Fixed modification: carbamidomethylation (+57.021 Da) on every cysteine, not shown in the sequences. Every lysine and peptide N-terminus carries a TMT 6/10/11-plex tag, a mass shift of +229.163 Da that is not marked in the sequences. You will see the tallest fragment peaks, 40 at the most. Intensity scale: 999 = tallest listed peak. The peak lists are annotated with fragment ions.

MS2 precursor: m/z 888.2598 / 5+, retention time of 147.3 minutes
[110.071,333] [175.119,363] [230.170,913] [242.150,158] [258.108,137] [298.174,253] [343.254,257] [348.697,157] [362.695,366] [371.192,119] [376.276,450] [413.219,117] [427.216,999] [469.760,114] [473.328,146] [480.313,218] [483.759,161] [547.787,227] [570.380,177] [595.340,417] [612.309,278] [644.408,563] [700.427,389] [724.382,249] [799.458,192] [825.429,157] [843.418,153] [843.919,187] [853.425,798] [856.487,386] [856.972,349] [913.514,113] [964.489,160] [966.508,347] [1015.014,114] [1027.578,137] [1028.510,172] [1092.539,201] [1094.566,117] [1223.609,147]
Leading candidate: no reliable match

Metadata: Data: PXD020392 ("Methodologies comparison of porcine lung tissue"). The biological source of the sample is Sus scrofa domesticus. The sample: material: lung tissue; tmt mix: control and hydrogen sulfide inhalation lung samples; fraction: fraction 4. Peptides were produced with trypsin as the protease. Run on Orbitrap Fusion Lumos, fragmented with HCD.